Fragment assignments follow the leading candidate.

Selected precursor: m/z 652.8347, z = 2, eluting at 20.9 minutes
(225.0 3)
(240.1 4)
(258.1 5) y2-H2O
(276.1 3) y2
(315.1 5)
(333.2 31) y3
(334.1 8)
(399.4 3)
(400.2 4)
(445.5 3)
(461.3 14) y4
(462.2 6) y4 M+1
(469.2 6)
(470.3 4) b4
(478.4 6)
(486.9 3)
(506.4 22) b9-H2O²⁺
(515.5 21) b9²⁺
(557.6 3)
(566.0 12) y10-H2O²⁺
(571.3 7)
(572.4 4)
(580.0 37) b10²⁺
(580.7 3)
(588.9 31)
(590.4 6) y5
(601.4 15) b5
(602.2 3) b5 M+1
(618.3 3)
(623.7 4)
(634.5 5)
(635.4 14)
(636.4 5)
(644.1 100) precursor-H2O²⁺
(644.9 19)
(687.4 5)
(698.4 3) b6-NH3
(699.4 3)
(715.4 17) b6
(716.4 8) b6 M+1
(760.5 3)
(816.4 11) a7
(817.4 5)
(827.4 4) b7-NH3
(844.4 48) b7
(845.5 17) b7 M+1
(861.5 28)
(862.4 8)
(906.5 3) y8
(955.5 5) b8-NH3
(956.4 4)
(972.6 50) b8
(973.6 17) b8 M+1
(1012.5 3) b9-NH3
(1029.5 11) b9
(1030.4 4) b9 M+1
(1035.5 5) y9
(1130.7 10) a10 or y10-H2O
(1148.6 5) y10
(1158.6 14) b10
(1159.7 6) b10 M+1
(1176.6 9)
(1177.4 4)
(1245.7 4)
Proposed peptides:
#1 RIEAMNEKGEK | 0.99
PTMs: none; Formula: C53H93N17O19S; Precursor mass error: -0.5 ppm; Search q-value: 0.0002; Neutral mass: 1303.655 Da

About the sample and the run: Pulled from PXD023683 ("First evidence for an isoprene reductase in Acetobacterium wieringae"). Sample conditions: organism: enrichment culture (Acetobacterium wieringae and Comamonas sp.); material: cells; medium: H2/bicarbonate minimal medium; treatment: no isoprene; time: 10 days. The peptides result from digestion with trypsin. For these measurements the instrument was Orbitrap Fusion Lumos and fragmentation was done by HCD. MS2 resolution: low (0.5 m/z tolerance).